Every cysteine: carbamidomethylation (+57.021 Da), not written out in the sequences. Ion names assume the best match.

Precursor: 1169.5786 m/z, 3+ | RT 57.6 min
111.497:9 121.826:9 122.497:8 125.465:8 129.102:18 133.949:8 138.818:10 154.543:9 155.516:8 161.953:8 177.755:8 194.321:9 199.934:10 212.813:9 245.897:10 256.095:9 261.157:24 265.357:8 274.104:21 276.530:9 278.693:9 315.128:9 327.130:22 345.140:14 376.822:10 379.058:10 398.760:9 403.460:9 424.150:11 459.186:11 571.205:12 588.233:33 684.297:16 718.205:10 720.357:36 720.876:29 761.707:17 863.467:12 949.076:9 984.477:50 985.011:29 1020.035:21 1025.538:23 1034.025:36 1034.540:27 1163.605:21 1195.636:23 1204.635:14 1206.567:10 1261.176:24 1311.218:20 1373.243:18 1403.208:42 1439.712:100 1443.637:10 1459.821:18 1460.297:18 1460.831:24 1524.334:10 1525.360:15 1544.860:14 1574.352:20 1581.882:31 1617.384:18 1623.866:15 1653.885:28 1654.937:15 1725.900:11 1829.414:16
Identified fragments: {"1439.712": "y13+", "984.477": "b18++", "1403.208": "y25++", "1034.025": "b19++", "720.357": "y13++", "588.233": "b6+", "261.157": "y2+", "327.130": "b4-H2O+", "274.104": "b3+", "129.102": "y1-H2O+", "684.297": "b7-NH3+", "345.140": "b4+", "571.205": "b6-NH3+", "459.186": "b5+", "256.095": "b3-H2O+", "315.128": "ANE internal"}
Proposed sequence: GDTANEIGQVLHFENVKDVPFGFQTVTSDVNK via the M+1 peak (0.90)
Cleavages seen: 8 of 31
Residues the ladder does not order: G1-T3, G8-D18, P20-V30, N31-K32

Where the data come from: Species of origin: Homo sapiens. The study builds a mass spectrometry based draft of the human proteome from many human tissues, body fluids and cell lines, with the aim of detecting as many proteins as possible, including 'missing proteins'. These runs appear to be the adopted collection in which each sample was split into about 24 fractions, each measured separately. enzyme=trypsin. The technique used to fragment the peptides was HCD.